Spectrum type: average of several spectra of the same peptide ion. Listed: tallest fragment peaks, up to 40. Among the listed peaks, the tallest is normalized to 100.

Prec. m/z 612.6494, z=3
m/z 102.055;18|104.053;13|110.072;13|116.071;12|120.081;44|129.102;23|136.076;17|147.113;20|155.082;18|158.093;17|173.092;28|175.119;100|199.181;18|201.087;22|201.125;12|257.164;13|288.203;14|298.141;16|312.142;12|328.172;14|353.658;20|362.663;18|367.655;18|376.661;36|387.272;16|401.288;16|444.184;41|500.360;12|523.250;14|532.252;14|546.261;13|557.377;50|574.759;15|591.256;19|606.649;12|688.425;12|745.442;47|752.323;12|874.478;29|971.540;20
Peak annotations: 102.06 = a1; 104.05 = immonium M; 158.09 = y1-NH3; 173.09 = a2; 175.12 = y1; 201.09 = b2; 201.13 = internal-SL; 257.16 = y2-NH3; 387.27 = y3; 500.36 = y4; 557.38 = y5; 606.65 = precursor-H2O+++; 688.43 = y6; 745.44 = y7; 752.32 = b7; 874.48 = y8; 971.54 = y9
Best hit: EALASLELPEGMGLIVR with a potassium ion in place of a proton (+37.956 Da) (unlocalised) - 0.99
Protein's organism: Escherichia coli

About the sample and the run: Sample species: Escherichia coli. The data were collected using HCD fragmentation.